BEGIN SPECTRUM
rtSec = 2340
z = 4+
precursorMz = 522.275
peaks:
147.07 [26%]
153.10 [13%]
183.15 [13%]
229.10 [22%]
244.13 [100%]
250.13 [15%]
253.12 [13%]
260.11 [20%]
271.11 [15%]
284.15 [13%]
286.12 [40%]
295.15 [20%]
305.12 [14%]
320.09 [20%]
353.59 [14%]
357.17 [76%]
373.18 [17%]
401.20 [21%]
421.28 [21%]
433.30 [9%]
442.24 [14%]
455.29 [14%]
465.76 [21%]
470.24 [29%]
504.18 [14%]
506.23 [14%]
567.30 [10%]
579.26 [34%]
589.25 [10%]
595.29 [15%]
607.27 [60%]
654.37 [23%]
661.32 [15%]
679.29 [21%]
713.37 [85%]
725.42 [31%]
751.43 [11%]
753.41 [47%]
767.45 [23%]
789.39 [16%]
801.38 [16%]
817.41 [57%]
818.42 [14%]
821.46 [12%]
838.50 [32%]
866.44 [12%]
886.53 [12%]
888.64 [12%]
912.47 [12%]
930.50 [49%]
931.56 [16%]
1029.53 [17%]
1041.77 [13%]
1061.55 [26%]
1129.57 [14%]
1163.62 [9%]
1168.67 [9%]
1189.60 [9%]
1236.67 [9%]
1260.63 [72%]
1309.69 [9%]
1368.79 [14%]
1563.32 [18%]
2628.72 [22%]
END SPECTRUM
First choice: MRM[Oxidation]ATPLLMQALPMGALPQ
How sure: 0.65
Other candidates: M[Oxidation]RMATPLLMQALPMGALPQ, 0.35
The fragments leave the site open.
Observed mass: 2085.071 Da
Ion assignments (first sequence): 147.07 = y1; 244.13 = y2; 713.37 = y7; 506.23 = b4; 607.27 = b5; 817.41 = b7; 930.50 = b8; 465.76 = b8²⁺; 1061.55 = b9; 1189.60 = b10; 595.29 = b10²⁺; 1260.63 = b11; 801.38 = b14²⁺; 271.11 = b2-NH3; 589.25 = b5-H2O; 753.41 = b7-CH4SO; 912.47 = b8-H2O; 260.11 = internal MGA; 286.12 = internal PMG; 357.17 = internal PMGA; 470.24 = internal PMGAL; 567.30 = internal PMGALP; 654.37 = internal PLLMQA; 818.42 = b7+i

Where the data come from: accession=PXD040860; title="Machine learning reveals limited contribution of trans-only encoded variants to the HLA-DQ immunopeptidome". Species of origin: Homo sapiens. Experimental condition: run type: fraction series; strain: IHW09023; material: HLA-homozygous B lymphoblastoid cells; medium: RPMI with 15% fetal bovine serum and sodium pyruvate; extract: HLA-DQ-bound peptides (SPVL3 antibody affinity eluate); fraction: RP-HPLC fraction 26. Take into account that no protease digestion was applied to these peptides. Instrument: TripleTOF 5600.